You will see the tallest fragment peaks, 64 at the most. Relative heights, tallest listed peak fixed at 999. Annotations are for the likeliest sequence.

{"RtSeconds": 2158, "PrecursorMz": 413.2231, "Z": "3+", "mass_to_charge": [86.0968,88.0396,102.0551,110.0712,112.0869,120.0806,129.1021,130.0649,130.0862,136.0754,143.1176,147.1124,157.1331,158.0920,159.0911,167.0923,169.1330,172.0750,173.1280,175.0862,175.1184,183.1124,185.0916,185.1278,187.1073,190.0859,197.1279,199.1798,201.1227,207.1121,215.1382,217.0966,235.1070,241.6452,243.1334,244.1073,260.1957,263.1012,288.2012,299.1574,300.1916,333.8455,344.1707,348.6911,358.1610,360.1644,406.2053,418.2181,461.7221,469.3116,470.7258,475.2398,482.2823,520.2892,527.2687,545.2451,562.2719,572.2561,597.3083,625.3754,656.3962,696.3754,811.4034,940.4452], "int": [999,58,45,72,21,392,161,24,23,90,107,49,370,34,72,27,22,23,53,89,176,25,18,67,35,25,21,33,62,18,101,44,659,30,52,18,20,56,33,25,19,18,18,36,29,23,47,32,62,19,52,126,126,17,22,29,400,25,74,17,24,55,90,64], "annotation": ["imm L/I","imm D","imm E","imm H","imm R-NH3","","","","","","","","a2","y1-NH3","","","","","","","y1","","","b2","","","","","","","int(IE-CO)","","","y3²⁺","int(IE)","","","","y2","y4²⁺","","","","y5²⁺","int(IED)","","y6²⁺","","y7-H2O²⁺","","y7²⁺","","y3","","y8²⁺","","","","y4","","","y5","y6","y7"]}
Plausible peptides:
1. AIIEDVDH(cam)LR	90%
Modifications: carbamidomethylation on H8; Molecular formula: C53H88N16O18; Theoretical neutral mass: 1236.6463 Da; Mass error: +1.0 ppm; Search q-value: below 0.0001; Protein's organism: Phaeodactylum tricornutum; Order taken from the database: A1-I2

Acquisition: The sample material stems from Phaeodactylum tricornutum. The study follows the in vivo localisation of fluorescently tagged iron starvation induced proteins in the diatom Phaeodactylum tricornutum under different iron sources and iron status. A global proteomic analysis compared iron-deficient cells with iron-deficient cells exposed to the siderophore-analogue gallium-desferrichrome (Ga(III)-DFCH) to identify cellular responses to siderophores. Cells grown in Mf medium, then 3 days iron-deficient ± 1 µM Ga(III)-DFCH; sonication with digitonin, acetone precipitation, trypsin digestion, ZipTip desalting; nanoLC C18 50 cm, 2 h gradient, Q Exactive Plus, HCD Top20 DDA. Sample details: material: cells. The proteins had been digested by trypsin. Acquired on Q Exactive Plus.